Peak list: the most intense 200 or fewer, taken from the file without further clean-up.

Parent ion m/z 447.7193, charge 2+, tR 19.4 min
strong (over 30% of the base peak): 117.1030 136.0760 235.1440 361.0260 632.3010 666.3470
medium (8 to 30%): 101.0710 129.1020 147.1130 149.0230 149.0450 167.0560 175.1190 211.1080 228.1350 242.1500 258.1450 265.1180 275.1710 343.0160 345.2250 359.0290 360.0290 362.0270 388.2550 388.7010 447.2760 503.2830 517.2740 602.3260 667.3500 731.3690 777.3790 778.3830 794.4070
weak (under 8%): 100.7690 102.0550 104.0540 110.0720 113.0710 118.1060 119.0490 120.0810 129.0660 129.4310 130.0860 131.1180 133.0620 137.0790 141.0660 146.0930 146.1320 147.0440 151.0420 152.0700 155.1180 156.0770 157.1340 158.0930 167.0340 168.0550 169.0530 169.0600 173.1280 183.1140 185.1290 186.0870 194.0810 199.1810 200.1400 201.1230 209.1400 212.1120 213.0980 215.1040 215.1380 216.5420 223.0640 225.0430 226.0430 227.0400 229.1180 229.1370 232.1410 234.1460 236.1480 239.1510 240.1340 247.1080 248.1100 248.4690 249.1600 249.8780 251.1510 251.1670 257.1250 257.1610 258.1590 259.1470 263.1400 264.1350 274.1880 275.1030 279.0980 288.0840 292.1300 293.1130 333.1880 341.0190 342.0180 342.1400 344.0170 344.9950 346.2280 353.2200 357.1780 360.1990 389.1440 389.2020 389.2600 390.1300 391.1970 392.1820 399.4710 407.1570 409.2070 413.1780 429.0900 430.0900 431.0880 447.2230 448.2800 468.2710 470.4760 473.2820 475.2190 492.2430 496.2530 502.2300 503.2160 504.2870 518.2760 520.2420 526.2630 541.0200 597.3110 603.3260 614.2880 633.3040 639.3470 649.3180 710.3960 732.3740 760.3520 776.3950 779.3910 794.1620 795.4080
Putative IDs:
* YVDGDLGR, 0.99
Theoretical neutral mass: 893.4243 Da | Error: -0.3 ppm | Matched intensity: 24% | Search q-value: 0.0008 | Protein: Acetoacetate decarboxylase (Rv3519, O53564) | Residues: 64-71 | Protein's organism: Mycobacterium tuberculosis | Stretches of unproven order: G4-D5
Peak annotations: imm Y = 136.0760 | imm Y 13C = 137.0790 | y1-NH3 = 158.0930 | y1 = 175.1190 | y2 = 232.1410 | a2 = 235.1440 | a2 13C = 236.1480 | b2 = 263.1400 | DGD internal = 288.0840 | y3 = 345.2250 | y3 13C = 346.2280 | y5 = 517.2740 | y5 13C = 518.2760 | y6-H2O = 614.2880 | y6 = 632.3010 | y6 13C = 633.3040 | y7 = 731.3690 | y7 13C = 732.3740
Likely also present: VQYDLQK, charge 2, m/z 447.24; its peaks: y1 = 147.1130 | b2 = 228.1350 | y2 = 275.1710 | y3 = 388.2550 | b3 = 391.1970 | y4 = 503.2830 | y5 = 666.3470 | y6 = 794.4070

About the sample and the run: The study covers Homo sapiens and Mycobacterium tuberculosis H37Rv. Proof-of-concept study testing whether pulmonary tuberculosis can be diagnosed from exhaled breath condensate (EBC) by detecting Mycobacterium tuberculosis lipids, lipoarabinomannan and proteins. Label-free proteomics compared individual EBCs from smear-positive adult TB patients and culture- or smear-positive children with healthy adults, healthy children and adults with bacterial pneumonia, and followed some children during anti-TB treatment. Conditions of this sample: material: exhaled breath condensate; extract: total protein, trypsin digest. Proteins were proteolysed with trypsin. Instrument | Q Exactive HF-X.